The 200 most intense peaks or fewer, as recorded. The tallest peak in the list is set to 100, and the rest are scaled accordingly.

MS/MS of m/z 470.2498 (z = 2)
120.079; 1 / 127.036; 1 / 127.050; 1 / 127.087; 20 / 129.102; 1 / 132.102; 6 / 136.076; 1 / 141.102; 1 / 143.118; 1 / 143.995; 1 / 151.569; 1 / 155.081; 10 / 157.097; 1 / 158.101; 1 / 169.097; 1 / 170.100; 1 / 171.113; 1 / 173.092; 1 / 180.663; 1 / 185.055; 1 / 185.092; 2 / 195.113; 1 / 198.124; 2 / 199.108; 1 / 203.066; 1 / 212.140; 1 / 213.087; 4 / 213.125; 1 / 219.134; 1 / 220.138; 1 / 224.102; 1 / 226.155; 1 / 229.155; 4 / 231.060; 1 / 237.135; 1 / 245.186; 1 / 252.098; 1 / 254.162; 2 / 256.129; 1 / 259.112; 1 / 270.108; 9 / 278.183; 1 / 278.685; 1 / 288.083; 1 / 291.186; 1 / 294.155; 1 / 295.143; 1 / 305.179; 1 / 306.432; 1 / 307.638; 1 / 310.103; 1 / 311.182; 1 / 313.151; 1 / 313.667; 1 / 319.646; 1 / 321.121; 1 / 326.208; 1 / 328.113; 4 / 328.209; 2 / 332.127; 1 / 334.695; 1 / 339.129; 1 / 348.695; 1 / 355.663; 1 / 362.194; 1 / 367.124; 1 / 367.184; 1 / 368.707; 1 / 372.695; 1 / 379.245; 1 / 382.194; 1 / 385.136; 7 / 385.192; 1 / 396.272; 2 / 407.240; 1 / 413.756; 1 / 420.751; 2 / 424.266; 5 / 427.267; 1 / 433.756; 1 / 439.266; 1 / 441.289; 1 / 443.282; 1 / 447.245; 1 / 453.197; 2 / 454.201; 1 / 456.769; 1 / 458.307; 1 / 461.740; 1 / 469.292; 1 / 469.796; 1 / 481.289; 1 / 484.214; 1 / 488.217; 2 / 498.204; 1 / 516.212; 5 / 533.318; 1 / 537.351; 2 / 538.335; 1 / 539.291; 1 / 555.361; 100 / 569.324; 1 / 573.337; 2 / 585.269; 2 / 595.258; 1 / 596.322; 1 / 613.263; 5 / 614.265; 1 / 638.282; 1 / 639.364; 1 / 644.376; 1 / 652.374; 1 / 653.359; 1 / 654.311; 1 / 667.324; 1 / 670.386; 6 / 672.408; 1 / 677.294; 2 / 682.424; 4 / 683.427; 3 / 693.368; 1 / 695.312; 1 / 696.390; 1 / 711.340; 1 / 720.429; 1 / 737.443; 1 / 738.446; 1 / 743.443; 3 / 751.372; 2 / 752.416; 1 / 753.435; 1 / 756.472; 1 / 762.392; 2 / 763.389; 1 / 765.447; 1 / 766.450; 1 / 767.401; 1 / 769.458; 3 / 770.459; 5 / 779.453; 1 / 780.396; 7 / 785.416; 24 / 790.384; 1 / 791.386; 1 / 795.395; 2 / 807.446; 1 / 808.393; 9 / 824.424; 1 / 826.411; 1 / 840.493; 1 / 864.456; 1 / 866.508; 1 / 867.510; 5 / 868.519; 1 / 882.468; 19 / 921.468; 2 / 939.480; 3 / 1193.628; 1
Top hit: GPDDPRGLL, 0.99
Mods: none | Chemical formula: C40H66N12O14 | Error: +3.1 ppm | Matched intensity: 71% | Backbone bonds with an ion: 8 of 8 | Measured neutral mass: 938.485 Da
Labelled peaks: 132.102 = y1; 245.186 = y2; 458.307 = y4; 555.361 = y5; 278.183 = y5++; 670.386 = y6; 785.416 = y7; 882.468 = y8; 155.081 = b2; 270.108 = b3; 385.136 = b4; 638.282 = b6; 319.646 = b6++; 695.312 = b7; 808.393 = b8; 538.335 = y5-NH3; 652.374 = y6-H2O; 653.359 = y6-NH3; 767.401 = y7-H2O; 864.456 = y8-H2O; 252.098 = b3-H2O; 367.124 = b4-H2O; 677.294 = b7-H2O; 790.384 = b8-H2O; 127.087 = a2; 780.396 = a8; 143.118 = int(GL-CO); 171.113 = int(GL); 185.092 = int(PD-CO); 203.066 = int(DD-CO); 213.087 = int(PD); 231.060 = int(DD); 254.162 = int(PR); 311.182 = int(PRG); 328.113 = int(PDD); 424.266 = int(PRGL); 484.214 = int(DDPR); 791.386 = b8-H2O isotope
Probable co-eluting peptide: APSPRPLSL (2+, m/z 469.28): 169.097 = b2; 219.134 = y2; 256.129 = b3; 682.424 = y6; 769.458 = y7; 866.508 = y8

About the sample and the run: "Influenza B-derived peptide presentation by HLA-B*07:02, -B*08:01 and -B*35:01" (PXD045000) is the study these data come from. This sample is of Homo sapiens origin. The spectra come from peptides that were not subjected to protease digestion. The spectra were recorded on Q Exactive.